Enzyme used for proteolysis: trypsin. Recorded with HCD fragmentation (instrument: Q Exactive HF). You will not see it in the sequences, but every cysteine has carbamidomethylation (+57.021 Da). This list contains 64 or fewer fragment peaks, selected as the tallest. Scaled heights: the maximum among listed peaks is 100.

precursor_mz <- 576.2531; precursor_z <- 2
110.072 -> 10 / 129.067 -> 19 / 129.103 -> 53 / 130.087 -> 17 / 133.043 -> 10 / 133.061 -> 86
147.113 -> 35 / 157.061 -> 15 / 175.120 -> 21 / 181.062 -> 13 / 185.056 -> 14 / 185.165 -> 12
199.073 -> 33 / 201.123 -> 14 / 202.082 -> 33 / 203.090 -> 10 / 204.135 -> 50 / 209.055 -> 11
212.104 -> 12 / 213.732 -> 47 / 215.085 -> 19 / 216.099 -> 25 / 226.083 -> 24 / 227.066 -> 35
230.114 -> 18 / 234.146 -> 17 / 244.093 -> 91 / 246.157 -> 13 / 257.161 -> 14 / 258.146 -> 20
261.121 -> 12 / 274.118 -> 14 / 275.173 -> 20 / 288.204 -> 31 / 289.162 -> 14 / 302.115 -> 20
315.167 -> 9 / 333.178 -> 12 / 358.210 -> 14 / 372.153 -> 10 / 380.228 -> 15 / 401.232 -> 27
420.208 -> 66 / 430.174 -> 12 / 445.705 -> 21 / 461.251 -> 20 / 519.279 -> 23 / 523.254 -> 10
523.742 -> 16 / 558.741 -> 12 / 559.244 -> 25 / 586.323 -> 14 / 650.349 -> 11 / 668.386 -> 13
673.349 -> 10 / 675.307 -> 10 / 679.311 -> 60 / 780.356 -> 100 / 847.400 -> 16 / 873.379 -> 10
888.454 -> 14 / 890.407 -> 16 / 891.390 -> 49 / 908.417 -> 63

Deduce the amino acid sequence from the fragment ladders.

A precursor at m/z 576.2531 with charge 2+ means a neutral mass of 1150.492 Da.

y-ion series, C-terminus onward, starting at 19.018 (water plus a proton):
y1 147.113: +128.095 = K
y2 204.135: +57.022 = G
y3 333.178: +129.043 = E
y4 420.208: +87.030 = S
y5 519.279: +99.071 = V
y6 679.311: +160.032 = C(+57.02)
y7 780.356: +101.045 = T
y8 908.417: +128.061 = Q
Mass difference, last y ion to MH+: 243.08 = possibly D + Q, or E + N, or G + W (order not shown)

b series from the N-terminal end, starting value H+ (1.007):
b2 244.093: +243.086 = possibly D + Q, or E + N, or G + W (order not shown)
b3 372.153: +128.060 = Q

Partial sequence: (243.086 Da)QTCVSEGK.

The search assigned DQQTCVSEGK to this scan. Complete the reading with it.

DQ accounts for the 243.086 gap (calc. 243.086).
The peptide's calculated mass is 1150.492 Da.

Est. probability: 99%
Fragment matches: 129.103 [y1-H2O]; 130.087 [y1-NH3]; 133.043 [imm C(cam)]; 147.113 [y1]; 204.135 [y2]; 212.104 [int(QT-H2O)]; 216.099 [a2]; 226.083 [b2-H2O]; 227.066 [b2-NH3]; 230.114 [int(QT)]; 244.093 [b2]; 315.167 [y3-H2O]; 333.178 [y3]; 372.153 [b3]; 420.208 [y4]; 445.705 [y8-H2O(2+)]; 519.279 [y5]; 679.311 [y6]; 780.356 [y7]; 890.407 [y8-H2O]; 891.390 [y8-NH3]; 908.417 [y8]